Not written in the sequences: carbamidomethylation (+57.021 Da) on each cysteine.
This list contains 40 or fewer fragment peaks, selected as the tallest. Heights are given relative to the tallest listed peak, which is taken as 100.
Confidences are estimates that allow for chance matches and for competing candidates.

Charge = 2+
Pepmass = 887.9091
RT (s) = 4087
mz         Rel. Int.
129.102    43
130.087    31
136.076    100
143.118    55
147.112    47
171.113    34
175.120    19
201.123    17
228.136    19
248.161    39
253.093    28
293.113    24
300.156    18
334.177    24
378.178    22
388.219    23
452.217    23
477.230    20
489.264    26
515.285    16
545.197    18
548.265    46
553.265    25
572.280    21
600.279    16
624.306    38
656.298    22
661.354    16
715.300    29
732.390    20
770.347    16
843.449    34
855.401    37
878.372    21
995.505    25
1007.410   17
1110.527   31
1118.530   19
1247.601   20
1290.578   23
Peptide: ADLNAGDN(+0.98)GDVAIANESK
Posterior probability: 0.80
Measured neutral mass: 1773.804 Da
What each peak is: [(147.112, "y1"), (477.230, "y4"), (548.265, "y5"), (661.354, "y6"), (732.390, "y7"), (1118.530, "y11"), (1290.578, "y13"), (300.156, "b3"), (129.102, "y1-H2O"), (130.087, "y1-NH3")]
Probably co-isolated: AVYEHDYETLTGM(+15.99)TK, charge 2, m/z 887.40; its peaks: b2 171.113, y2 248.161, b3 334.177, y4 452.217, y5 553.265, b5 600.279, b6 715.300, b7 878.372, b8 1007.410

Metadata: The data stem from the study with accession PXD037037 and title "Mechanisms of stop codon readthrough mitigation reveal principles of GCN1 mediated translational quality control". The study covers Caenorhabditis elegans and Homo sapiens. Protease for the digest: trypsin. Mass spectrometer Q Exactive HF, fragmentation HCD.